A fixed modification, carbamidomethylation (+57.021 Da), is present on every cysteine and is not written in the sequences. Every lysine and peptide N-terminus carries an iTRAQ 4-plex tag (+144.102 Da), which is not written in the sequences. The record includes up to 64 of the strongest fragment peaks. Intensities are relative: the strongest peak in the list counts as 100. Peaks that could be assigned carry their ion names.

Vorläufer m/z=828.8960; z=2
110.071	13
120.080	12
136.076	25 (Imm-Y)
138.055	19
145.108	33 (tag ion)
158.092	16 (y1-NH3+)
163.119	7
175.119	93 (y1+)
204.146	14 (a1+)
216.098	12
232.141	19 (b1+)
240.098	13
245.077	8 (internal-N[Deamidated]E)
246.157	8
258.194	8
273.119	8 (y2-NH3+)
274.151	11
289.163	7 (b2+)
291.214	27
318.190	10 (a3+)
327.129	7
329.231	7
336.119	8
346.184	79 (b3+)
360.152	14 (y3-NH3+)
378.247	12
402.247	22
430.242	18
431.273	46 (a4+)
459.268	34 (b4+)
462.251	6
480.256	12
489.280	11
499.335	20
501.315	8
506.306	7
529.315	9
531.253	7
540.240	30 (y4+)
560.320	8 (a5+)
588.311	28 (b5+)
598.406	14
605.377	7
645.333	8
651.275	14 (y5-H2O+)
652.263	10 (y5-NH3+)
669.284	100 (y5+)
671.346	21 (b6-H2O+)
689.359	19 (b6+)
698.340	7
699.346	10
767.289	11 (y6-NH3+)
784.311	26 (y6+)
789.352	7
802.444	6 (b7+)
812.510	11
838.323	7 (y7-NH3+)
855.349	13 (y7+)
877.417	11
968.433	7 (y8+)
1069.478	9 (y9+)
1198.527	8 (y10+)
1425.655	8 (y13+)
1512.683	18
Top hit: SGGIETIAN[Deamidated]EYSDR
Confidence: very high, 99%
Calculated monoisotopic mass: 1655.7760 Da | Share of listed intensity explained: 66% | Source protein: Heat shock 70 kDa protein 4L (Hspa4l, P48722) | Residues: 20-33 | Organism: Mus musculus | Precursor neutral mass: 1655.777 Da

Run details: The sample material stems from Mus musculus. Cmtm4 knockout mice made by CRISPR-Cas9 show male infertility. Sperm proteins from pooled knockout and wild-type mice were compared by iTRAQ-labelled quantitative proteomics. Conditions of this sample: material: sperm; itraq mix: Cmtm4 knockout and wild type. Cleaved with trypsin. MS instrument: Q Exactive.